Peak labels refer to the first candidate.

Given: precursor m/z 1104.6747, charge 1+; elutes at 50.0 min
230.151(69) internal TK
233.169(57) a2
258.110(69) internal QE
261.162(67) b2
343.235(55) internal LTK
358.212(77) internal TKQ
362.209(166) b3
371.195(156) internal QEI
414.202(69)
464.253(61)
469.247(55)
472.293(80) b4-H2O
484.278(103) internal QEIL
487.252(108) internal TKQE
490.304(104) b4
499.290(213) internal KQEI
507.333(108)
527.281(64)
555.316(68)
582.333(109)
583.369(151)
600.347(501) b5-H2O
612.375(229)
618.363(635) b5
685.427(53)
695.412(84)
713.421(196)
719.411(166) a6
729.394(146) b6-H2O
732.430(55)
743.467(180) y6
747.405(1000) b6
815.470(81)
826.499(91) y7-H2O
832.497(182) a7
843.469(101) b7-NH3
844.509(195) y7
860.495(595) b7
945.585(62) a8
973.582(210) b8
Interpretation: FLTKQEILL
ID confidence: 0.99
Other contenders: none close
Mods: none
Calculated mass: 1103.6590 Da
Bond coverage: 7 of 8
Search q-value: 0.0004
From protein: Calcium and integrin-binding protein 1 (CIB1, Q99828)
Order not shown by the fragments: F1-L2

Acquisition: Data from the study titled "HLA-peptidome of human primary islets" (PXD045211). Sample origin: Homo sapiens. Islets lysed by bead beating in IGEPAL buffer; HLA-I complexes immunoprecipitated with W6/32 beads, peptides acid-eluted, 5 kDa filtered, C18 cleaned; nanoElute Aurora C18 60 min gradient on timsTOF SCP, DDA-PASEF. Experimental condition: material: pancreatic islets; clinical group: non-diabetic donor; treatment: none (untreated); extract: HLA class I-bound peptides (W6/32 immunoprecipitation). Measurement was carried out with no protease digestion. Instrument: timsTOF SCP.